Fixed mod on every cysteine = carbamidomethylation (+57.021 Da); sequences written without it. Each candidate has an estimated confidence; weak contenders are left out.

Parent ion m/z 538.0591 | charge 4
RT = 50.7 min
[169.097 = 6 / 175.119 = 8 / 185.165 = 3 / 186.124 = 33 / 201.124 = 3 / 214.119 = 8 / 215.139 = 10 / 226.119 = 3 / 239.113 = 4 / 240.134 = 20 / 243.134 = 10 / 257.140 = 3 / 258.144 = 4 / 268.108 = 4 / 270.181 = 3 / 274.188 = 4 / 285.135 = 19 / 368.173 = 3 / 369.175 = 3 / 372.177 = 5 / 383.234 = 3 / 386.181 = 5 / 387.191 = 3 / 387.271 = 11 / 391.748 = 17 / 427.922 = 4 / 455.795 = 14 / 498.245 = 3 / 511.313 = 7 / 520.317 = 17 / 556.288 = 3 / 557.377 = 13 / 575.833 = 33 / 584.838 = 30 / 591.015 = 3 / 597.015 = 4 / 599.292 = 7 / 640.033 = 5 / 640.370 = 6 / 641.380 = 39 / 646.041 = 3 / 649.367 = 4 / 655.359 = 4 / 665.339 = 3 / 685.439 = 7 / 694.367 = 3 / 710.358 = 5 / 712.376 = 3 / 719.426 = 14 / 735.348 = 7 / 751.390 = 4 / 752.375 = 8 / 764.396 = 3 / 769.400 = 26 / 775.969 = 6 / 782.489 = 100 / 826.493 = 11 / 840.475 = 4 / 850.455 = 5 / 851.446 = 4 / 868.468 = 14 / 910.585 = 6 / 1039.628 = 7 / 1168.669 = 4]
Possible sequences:
* NVFHTLGVLEEKPQGIIVR	0.99
Explained intensity: 91%; Cleavages seen: 16 of 18; From protein: 4-hydroxyphenylacetate 3-monooxygenase (GPY51_19730, A0A6L9JS64); Position in protein: 163-181; Measured neutral mass: 2148.207 Da
Fragment matches: y1 at 175.119; y2 at 274.188; y3 at 387.271; y5 at 557.377; y6 at 685.439; y7 at 782.489; y7(2+) at 391.748; y8 at 910.585; y8(2+) at 455.795; y9 at 1039.628; y9(2+) at 520.317; y10 at 1168.669; y10(2+) at 584.838; y11(2+) at 641.380; y11(3+) at 427.922; y13(2+) at 719.426; y14(2+) at 775.969; y15(2+) at 826.493; y16(3+) at 597.015; y17(3+) at 646.041; b2 at 214.119; b4 at 498.245; b5 at 599.292; b6 at 712.376; b7 at 769.400; b8 at 868.468; y7-17(2+) at 383.234; y9-18(2+) at 511.313; y10-18(2+) at 575.833; b6-18 at 694.367; b7-18 at 751.390; b7-17 at 752.375; b8-18 at 850.455; b8-17 at 851.446; a2 at 186.124; a8 at 840.475; internal-TL at 215.139; internal-PQ at 226.119; internal-HT at 239.113; internal-EK-18 at 240.134; internal-LE at 243.134; internal-FH-28 at 257.140; internal-EK at 258.144; internal-LGV at 270.181; internal-FH at 285.135; internal-FHT-18 at 368.173; internal-EEK-18 at 369.175; internal-LEE at 372.177; internal-FHT at 386.181; internal-EEK at 387.191

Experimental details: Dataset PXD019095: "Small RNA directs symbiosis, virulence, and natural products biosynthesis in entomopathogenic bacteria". This sample is of Photorhabdus laumondii origin. The protease used was trypsin. Data were collected on Q Exactive.